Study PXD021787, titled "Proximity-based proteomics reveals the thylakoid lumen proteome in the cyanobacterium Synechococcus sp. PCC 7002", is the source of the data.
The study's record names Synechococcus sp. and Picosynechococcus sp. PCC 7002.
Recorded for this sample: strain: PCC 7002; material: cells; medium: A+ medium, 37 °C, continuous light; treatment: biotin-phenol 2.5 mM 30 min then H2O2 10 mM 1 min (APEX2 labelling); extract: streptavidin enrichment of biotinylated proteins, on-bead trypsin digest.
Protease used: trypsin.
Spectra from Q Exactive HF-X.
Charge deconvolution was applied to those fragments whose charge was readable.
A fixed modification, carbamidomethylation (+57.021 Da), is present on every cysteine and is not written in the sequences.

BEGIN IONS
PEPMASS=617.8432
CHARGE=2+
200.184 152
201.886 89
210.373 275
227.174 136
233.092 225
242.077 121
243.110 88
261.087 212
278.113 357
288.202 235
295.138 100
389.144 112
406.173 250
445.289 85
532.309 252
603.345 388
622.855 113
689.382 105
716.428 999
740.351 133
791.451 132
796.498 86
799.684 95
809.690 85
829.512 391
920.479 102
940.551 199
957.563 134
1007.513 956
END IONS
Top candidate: YNQILASQGLK - confident
Modifications: none | Chemical formula: C55H91N15O17 | Monoisotopic mass: 1233.6717 Da | Precursor error: +0.1 ppm | Explained intensity: 53% | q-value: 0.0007 | Measured neutral mass: 1233.672 Da
Peak assignments: 532.309 = y5; 603.345 = y6; 716.428 = y7; 829.512 = y8; 957.563 = y9; 278.113 = b2; 406.173 = b3; 940.551 = y9-NH3; 261.087 = b2-NH3; 389.144 = b3-NH3; 227.174 = int IL; 243.110 = int NQ